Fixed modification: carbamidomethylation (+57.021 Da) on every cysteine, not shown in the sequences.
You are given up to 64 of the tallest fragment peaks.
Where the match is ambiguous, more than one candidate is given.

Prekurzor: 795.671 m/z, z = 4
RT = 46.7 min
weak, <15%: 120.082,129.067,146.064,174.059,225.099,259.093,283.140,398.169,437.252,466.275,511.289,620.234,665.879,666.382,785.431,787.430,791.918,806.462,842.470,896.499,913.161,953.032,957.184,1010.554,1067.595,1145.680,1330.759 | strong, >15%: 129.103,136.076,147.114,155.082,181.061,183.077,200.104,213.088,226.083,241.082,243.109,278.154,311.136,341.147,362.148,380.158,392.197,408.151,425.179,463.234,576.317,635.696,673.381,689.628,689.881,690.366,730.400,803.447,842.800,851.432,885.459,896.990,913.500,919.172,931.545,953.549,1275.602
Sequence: [-17.0265]-QAQNPDQGPKLDLGFKEGQTIKLNIANMK
Match probability: 0.99
Not ruled out: nothing close
Molecular formula: C139H227N39O44S
Share of listed intensity explained: 62%
Taxon: Homo sapiens
Measured neutral mass: 3178.655 Da
Stretches of unproven order: Q1-A2, P5-L11, G14-K16, G18-Q19, T20-I21
Fragment annotation:
311.136 → b3
129.103 → y1-H2O
919.172 → y25(3+)
803.447 → y7
690.366 → y6
635.696 → y17(3+)
931.545 → y8
183.077 → b2
463.234 → y4
1275.602 → b12
425.179 → b4
155.082 → a2
341.147 → internal PDQ
392.197 → y3
213.088 → internal PD
278.154 → y2
200.104 → internal AQ
243.109 → internal QN
576.317 → y5
147.114 → y1
408.151 → b4-NH3
730.400 → y13(2+)
666.382 → y12(2+)+i
1145.680 → y10
620.234 → b6-NH3
896.499 → y16(2+)
957.184 → y26(3+)
1330.759 → y12
953.032 → y17(2+)
1010.554 → y18(2+)
283.140 → a3
665.879 → y12(2+)
466.275 → y8(2+)
120.082 → imm(F)
398.169 → internal PDQG

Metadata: The biological source of the sample is Homo sapiens. Proteolysis: trypsin. MS2 fragmentation method: HCD.